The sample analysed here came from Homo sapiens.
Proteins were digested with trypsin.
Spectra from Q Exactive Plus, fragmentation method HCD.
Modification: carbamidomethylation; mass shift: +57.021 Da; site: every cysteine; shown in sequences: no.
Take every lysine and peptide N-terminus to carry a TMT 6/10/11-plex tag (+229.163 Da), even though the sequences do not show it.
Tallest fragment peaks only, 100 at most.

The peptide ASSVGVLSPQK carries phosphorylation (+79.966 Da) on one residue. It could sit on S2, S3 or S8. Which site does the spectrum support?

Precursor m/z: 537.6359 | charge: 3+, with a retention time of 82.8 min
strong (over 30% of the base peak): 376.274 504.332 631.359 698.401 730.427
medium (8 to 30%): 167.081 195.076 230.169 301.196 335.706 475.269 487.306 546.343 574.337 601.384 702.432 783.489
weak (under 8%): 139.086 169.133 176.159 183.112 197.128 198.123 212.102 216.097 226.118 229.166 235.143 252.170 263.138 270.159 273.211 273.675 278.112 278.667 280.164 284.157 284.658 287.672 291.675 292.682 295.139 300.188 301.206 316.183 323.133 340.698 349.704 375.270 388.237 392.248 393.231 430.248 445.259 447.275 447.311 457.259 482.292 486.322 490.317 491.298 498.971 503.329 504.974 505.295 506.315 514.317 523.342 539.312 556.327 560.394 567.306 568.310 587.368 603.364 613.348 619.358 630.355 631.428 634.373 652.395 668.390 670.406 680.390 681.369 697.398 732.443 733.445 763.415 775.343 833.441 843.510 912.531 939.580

On the basis of b3 at 475.269, b5 at 631.359 and b6 at 730.427, the site that fits is S8, not S3. Take b3 at 475.269, b5 at 631.359 and b6 at 730.427: this evidence fits S8 and not S2. Site = S8; peptide = ASSVGVLS[Phospho]PQK.

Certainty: 99%
Ions assigned:
198.123	PQ-CO internal
226.118	PQ internal
230.169	tag ion
273.211	a1
292.682	y3-NH3(2+)
301.196	y3(2+)
301.206	b1
335.706	y4-H3PO4(2+)
376.274	y1
388.237	b2
392.248	y5-H3PO4(2+)
447.275	a3
457.259	b3-H2O
475.269	b3
486.322	y2-H2O
487.306	y2-NH3
504.332	y2
504.974	p-H3PO4(3+)
546.343	a4
556.327	b4-H2O
574.337	b4
601.384	y3
603.364	a5
613.348	b5-H2O
631.359	b5
670.406	y4-H3PO4
702.432	a6
730.427	b6
783.489	y5-H3PO4
843.510	b7
912.531	b8-H3PO4
939.580	y7-H3PO4
Probably co-isolated: YIQESQALAK/3 at m/z 536.98, with y2 447.311, b2 506.315, y3 560.394, y4 631.428, b3 634.373, b4 763.415